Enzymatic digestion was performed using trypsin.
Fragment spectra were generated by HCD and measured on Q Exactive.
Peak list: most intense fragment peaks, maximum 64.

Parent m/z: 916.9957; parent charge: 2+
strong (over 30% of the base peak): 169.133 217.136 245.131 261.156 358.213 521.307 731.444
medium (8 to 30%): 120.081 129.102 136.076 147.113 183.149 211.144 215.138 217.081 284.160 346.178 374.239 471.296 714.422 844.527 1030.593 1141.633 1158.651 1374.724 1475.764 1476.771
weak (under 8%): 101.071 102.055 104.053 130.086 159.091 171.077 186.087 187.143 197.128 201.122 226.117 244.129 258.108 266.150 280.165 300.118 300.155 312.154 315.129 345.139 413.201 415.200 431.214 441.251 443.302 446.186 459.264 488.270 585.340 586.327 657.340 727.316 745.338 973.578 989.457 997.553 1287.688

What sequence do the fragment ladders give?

The precursor at m/z 916.9957, charge 2+, has a neutral mass of 1831.977 Da.

y ladder from the C-terminus, baseline water + proton = 19.018:
y1 147.113: +128.095 = K
y2 261.156: +114.043 = N
y3 374.239: +113.083 = L/I
y4 521.307: +147.068 = F
y6 731.444: +210.137 = possibly L/I + P (order not shown)
y7 844.527: +113.083 = L/I
y8 973.578: +129.051 = E
y9 1030.593: +57.015 = G
y10 1158.651: +128.058 = Q
y11 1287.688: +129.037 = E
y12 1374.724: +87.036 = S
y13 1475.764: +101.040 = T
From the last y ion to the whole peptide (MH+): 357.22 = an open gap

b fragments, read from the N-terminus, starting with one proton (1.007):
b2 245.131: +244.124 = possibly F + P, or L/I + M (order not shown)
b3 358.213: +113.082 = L/I
b4 459.264: +101.051 = T
b? 989.457: +530.193 = an open gap

These steps get as far as [gap 244.124]LTSEQGEL[gap 210.137]FLNK, leaving the gaps open. L = Leu or Ile.

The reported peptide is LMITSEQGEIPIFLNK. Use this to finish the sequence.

- LM: calculated 244.125, observed 244.124
- PI: calculated 210.137, observed 210.137
Whole peptide: calculated 1831.975 Da, measured 1831.977.

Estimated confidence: confident, 99%
Labelled peaks:
101.071,immonium Q
102.055,immonium E
104.053,immonium M
120.081,immonium F
129.102,y1-H2O
130.086,y1-NH3
147.113,y1
183.149,int(IP-CO)
186.087,int(QG)
187.143,int(IT-CO)
197.128,int(IT-H2O)
211.144,int(IP)
215.138,int(IT)
217.081,int(SE)
217.136,a2
244.129,y2-NH3
245.131,b2
258.108,int(EQ)
261.156,y2
300.155,int(GEI)
315.129,int(EQG)
345.139,int(SEQ)
346.178,int(MIT)
358.213,b3
374.239,y3
431.214,int(ITSE)
441.251,b4-H2O
446.186,int(TSEQ)
459.264,b4
471.296,int(IPIF)
521.307,y4
585.340,int(PIFLN)
714.422,y6-NH3
731.444,y6
844.527,y7
973.578,y8
989.457,b9
1030.593,y9
1141.633,y10-NH3
1158.651,y10
1287.688,y11
1374.724,y12
1475.764,y13
1476.771,y13 iso1